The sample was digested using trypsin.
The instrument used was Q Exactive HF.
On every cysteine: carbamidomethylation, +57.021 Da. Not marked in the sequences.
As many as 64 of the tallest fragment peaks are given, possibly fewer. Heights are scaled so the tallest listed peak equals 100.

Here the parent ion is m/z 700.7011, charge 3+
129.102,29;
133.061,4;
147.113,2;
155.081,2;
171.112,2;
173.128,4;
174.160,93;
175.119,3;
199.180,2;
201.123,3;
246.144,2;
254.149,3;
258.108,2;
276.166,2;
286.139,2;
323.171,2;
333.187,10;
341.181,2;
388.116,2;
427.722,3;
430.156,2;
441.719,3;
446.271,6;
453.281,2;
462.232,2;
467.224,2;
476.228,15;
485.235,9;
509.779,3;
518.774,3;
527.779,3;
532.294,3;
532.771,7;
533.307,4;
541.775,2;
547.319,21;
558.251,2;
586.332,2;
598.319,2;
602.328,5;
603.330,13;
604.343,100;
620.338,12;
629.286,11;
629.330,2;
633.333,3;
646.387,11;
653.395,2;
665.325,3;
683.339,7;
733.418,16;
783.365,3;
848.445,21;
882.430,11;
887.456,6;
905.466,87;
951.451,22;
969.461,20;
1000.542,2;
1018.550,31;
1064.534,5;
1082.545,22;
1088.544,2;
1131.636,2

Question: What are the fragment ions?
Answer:
* 155.081 = PG internal
* 171.112 = IG internal
* 173.128 = SI-CO internal
* 175.119 = y1
* 201.123 = SI internal
* 254.149 = PGV internal
* 258.108 = QE internal
* 276.166 = y2
* 286.139 = IGD internal
* 333.187 = y3
* 341.181 = PGVS internal
* 430.156 = b4
* 441.719 = b9++
* 446.271 = y4
* 476.228 = b10-H2O++
* 485.235 = b10++
* 509.779 = y10++
* 532.771 = b11-H2O++
* 541.775 = b11++
* 547.319 = y5
* 558.251 = b5
* 598.319 = b12++
* 629.286 = b6
* 646.387 = y6
* 733.418 = y7
* 783.365 = b8
* 848.445 = y8
* 882.430 = b9
* 887.456 = y9-H2O
* 905.466 = y9
* 951.451 = b10-H2O
* 969.461 = b10
* 1000.542 = y10-H2O
* 1018.550 = y10
* 1064.534 = b11-H2O
* 1082.545 = b11
* 1131.636 = y11

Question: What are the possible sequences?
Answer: GDQEKAPGVSIIGDSVTLGTR
Chance of being right: 0.99

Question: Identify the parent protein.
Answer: Acetyltransferase (JH395_11355, A0A166A8H6, Lactiplantibacillus plantarum), residues 440 to 460 (other genes whose proteins hold it: 2).

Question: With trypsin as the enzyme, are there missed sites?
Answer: 1 missed: after K5.

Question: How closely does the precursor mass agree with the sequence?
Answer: m/z (calc) = 700.7026; error = -2.1 ppm.

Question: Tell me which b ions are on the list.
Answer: b4, b5, b6, b8, b9, b10, b11 and b12.